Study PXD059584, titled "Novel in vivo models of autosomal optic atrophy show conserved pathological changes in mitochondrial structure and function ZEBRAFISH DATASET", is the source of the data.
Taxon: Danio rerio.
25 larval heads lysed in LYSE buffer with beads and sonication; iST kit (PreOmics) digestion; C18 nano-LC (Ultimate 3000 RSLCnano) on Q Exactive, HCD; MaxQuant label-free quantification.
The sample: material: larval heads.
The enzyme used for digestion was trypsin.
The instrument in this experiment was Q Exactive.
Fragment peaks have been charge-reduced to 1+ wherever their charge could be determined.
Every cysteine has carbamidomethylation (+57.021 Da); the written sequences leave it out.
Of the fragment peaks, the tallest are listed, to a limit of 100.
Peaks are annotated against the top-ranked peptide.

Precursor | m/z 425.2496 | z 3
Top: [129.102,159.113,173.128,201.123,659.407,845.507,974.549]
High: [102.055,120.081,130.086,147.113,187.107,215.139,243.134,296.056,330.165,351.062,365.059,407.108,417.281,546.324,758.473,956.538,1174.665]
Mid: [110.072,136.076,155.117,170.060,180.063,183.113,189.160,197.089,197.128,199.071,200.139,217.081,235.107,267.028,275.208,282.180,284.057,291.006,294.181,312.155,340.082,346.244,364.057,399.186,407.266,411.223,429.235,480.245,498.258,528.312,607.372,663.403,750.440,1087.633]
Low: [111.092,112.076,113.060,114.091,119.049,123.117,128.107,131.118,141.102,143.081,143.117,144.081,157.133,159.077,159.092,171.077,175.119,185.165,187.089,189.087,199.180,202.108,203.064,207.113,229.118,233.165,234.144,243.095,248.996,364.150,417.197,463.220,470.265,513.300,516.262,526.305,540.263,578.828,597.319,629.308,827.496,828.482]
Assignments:
SL-CO internal	173.128
y8+	845.507
y9+	974.549
y6+	659.407
y1-H2O+	129.102
SL internal	201.123
a2+	159.113
y5+	546.324
LE-CO internal	215.139
b2+	187.107
y4+	417.281
y9-H2O+	956.538
LE internal	243.134
y1+	147.113
y11+	1174.665
SLE internal	330.165
imm E	102.055
y7+	758.473
y1-NH3+	130.086
y2+	275.208
y10+	1087.633
y3+	346.244
b5-H2O+	498.258
AK internal	200.139
y5-H2O+	528.312
SLE-H2O internal	312.155
b3-H2O+	282.180
ES-H2O internal	199.071
b4-H2O+	411.223
b4+	429.235
SL-H2O internal	183.113
ES internal	217.081
SLES internal	417.197
b5+	516.262
b6-H2O+	597.319
y11-H2O++	578.828
y8-H2O+	827.496
AA internal	143.081
y8-NH3+	828.482
ES-CO internal	189.087
Assignment: VSLESVLEAAKK (secure)
Mods: none
Elemental formula: C56H100N14O19
Mass error: -1.5 ppm
Share of listed intensity explained: 71%
Order not shown by the fragments: none